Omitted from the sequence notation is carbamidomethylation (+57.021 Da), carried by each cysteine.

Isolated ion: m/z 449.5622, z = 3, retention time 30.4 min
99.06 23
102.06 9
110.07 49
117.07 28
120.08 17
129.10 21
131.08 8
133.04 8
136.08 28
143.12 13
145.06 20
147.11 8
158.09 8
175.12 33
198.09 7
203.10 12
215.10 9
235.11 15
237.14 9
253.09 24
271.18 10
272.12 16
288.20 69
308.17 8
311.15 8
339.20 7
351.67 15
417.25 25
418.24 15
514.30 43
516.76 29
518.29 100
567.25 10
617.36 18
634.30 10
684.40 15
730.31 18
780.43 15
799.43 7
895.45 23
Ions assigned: y1 at 175.12, y2 at 288.20, y3 at 417.25, y4 at 518.29, y5 at 617.36, y6 at 780.43, y7 at 895.45, y8++ at 516.76, b2 at 145.06, b6 at 567.25, b7 at 730.31, y1-NH3 at 158.09, y2-NH3 at 271.18, b3-H2O at 198.09, a2 at 117.07, internal VH at 237.14, internal HD at 253.09, internal AVH at 308.17, imm. E at 102.06, imm. H at 110.07, imm. Y at 136.08
Shortlist: {"GSAVHDYVTEIR": "confident"}
Modified residues: none; Molecular formula: C58H91N17O20; Monoisotopic mass: 1345.6626 Da; Error: +1.6 ppm; Backbone bonds with an ion: 9 of 11

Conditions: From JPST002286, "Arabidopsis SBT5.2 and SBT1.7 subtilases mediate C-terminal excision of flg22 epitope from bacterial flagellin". The study sought Arabidopsis apoplastic proteases that cleave bacterial flagellin at the C-terminus of the flg22 epitope. Proteins secreted into submerged culture medium were separated by native two-dimensional electrophoresis, active gel pieces were found with a fluorescence-quenching substrate and identified by in-gel digestion proteomics. Flagellin digests made with medium from wild-type and subtilase mutant plants were compared, and the leaf apoplast proteome was compared with the submerged culture medium proteome. Protease for the digest: trypsin. Measured on Q Exactive (HCD).